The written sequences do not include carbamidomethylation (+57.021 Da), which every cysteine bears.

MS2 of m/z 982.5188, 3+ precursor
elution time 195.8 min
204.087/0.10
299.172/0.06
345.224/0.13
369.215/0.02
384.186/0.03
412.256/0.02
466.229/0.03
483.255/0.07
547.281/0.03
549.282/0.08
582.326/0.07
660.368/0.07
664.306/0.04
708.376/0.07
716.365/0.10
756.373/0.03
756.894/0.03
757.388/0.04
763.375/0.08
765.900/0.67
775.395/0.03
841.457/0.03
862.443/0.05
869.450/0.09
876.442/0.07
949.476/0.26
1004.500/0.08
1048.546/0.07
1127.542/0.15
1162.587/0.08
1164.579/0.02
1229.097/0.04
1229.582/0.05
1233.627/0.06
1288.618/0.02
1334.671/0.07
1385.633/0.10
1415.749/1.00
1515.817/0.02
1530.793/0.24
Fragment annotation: [(369.215, "int VPTA"), (384.186, "int PTAN"), (483.255, "int PTANV"), (549.282, "y4"), (664.306, "y5"), (708.376, "b13++"), (716.365, "y13++"), (756.894, "y14-H2O++"), (757.388, "y14-NH3++"), (763.375, "y6"), (765.900, "y14++"), (862.443, "y7"), (869.450, "y24+++"), (949.476, "y8"), (1048.546, "y9"), (1162.587, "y10"), (1233.627, "y11"), (1334.671, "y12"), (1415.749, "b13"), (1530.793, "y14")]
Assignment: PELNGKLTGMAFRVPTANVSVVDLTCR
Chance of being right: 0.90
Mods: only the fixed ones
Formula: C127H213N37O39S2
Calculated monoisotopic mass: 2944.5263 Da
Error: +2.8 ppm
Matched intensity: 73%
Observed mass: 2944.535 Da
Order not fixed by the main ion series: P1-L3, N4-R13, L24-R27

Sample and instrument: This one is from Homo sapiens. Sample conditions: material: peripheral blood mononuclear cell nuclear extract; treatment: none (nuclear proteome); extract: nuclear extract, FASP digest; method: label-free, SAX fractionation; fraction: SAX pH 11. Fragmented using HCD.